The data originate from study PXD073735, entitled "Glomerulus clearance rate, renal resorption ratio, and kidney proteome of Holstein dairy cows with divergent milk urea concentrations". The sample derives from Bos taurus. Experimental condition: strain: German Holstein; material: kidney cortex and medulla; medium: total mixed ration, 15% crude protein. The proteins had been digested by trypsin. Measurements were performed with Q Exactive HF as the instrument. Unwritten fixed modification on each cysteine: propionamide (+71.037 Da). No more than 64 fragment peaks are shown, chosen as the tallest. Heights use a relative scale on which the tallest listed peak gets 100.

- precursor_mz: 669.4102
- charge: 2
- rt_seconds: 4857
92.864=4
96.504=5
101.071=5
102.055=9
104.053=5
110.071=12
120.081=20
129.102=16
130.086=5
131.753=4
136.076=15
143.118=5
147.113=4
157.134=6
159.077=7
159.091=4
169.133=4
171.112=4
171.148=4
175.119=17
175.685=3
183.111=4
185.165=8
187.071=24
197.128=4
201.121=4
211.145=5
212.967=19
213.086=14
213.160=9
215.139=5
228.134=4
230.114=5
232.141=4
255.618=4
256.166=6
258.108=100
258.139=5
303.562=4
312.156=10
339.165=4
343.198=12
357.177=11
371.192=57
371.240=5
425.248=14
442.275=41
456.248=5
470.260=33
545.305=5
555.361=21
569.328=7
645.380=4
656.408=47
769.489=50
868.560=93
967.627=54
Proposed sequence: DAALVVITLPIGR
Estimated confidence: confident
Chemical formula: C61H108N16O17; Theoretical neutral mass: 1336.8078 Da; Precursor error: -1.5 ppm; Cleavages seen: 10 of 12
Fragment ions: 143.118 [internal IG-CO], 159.077 [a2], 171.112 [internal IG], 175.119 [y1], 185.165 [internal LV-CO], 187.071 [b2], 197.128 [internal IT-H2O], 211.145 [internal LP], 213.160 [internal LV], 215.139 [internal IT], 230.114 [a3], 232.141 [y2], 256.166 [internal AAL], 258.108 [b3], 343.198 [a4], 371.192 [b4], 425.248 [y4-NH3], 442.275 [y4], 470.260 [b5], 555.361 [y5], 569.328 [b6], 656.408 [y6], 769.489 [y7], 868.560 [y8], 967.627 [y9]